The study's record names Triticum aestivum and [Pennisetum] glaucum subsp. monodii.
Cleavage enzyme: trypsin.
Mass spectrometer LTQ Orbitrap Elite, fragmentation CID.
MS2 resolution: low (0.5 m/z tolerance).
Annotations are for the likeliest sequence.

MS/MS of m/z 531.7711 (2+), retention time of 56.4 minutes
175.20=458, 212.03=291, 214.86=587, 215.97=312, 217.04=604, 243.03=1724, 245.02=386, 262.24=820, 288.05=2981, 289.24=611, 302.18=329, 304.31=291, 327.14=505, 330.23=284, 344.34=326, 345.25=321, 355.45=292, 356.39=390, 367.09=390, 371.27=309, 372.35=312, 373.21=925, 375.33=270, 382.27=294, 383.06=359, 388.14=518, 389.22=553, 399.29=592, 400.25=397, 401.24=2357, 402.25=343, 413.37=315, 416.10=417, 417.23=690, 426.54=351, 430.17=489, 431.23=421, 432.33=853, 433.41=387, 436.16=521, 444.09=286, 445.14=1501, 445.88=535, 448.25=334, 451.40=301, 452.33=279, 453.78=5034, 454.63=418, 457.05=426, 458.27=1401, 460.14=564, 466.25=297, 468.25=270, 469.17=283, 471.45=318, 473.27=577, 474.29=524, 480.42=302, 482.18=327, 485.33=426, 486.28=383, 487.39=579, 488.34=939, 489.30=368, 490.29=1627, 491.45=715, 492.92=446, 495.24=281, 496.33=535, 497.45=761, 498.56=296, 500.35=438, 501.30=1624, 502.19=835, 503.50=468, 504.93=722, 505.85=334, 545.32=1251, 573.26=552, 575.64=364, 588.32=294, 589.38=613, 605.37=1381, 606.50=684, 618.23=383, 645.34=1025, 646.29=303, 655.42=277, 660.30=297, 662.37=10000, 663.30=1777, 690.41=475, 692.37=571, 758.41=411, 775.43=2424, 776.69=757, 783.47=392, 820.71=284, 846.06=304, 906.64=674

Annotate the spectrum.
175.20 → y1 +R
262.24 → y2 +S
490.29 → y4 +GK(+43.01)
605.37 → y5 +D
662.37 → y6 +G
775.43 → y7 +I
453.78 → y8(2+) +M
288.05 → b3 +GVM
401.24 → b4 +I
458.27 → b5 +G
573.26 → b6 +D
473.27 → y4-NH3
588.32 → y5-NH3
645.34 → y6-NH3
758.41 → y7-NH3
783.47 → b8-H2O
373.21 → a4
545.32 → a6
402.25 → b4+i
491.45 → y4+i
606.50 → y5+i
646.29 → y6-NH3+i
663.30 → y6+i

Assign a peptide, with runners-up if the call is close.
GVMIGDGK(+43.01)SR, probability 0.85

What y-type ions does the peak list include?
y1, y2, y4, y5, y6, y7 and y8.

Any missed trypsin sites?
None were missed.

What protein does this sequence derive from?
Alcohol dehydrogenase 1 (ADH1, P14219, Cenchrus americanus), residues 123 to 132 (other genes whose proteins hold it: 5).

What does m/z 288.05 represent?
m/z 288.05 is assigned as b3, that is, the first 3 residues (GVM), charge 1+.